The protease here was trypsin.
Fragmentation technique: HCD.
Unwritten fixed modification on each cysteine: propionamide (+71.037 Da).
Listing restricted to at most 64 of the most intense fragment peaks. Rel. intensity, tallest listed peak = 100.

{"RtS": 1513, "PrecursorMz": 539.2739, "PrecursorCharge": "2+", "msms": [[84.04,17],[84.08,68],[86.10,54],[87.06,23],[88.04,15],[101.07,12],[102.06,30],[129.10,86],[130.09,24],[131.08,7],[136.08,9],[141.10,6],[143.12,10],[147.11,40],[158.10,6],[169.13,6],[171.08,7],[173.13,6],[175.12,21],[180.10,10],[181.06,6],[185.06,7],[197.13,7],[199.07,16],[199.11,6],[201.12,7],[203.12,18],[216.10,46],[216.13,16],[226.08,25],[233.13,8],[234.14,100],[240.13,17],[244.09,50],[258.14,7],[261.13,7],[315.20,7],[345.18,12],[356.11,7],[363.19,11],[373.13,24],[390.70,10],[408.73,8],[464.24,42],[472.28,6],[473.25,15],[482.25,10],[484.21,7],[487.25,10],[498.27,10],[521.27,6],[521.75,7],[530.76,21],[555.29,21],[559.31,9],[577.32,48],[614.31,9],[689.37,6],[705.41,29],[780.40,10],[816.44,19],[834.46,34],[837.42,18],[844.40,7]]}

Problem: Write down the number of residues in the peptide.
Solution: 9 residues long.

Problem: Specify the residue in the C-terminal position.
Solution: That is lysine (K).

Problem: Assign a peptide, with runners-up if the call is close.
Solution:
1. NEEKLTESK (firm, 99%)

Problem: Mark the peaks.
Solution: 234.14 (y2); 129.10 (y1-H2O); 84.08 (immonium K-NH3); 86.10 (immonium L/I); 244.09 (b2); 577.32 (y5); 216.10 (a2); 464.24 (y4); 147.11 (y1); 834.46 (y7); 102.06 (immonium E); 705.41 (y6); 226.08 (b2-H2O); 373.13 (b3); 130.09 (y1-NH3); 87.06 (a1); 530.76 (precursor-NH3(2+)); 816.44 (y7-H2O); 240.13 (internal-EK-H2O); 84.04 (immonium E-H2O); 216.13 (y2-H2O); 473.25 (y8-H2O(2+)); 345.18 (y3-H2O); 363.19 (y3); 482.25 (y8(2+)); 559.31 (y5-H2O); 614.31 (b5); 408.73 (y7-H2O(2+)); 258.14 (internal-EK); 844.40 (b7); 356.11 (b3-NH3); 484.21 (b4-NH3); 472.28 (internal-EKLT)

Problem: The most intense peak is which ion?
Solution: Assignment for m/z 234.14: y2, i.e. the last 2 residues (SK), charge 1+.

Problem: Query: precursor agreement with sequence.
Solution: Referenced to the computed m/z of 539.2748, the error is -1.6 ppm.

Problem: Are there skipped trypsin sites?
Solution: 1 skipped, after K4.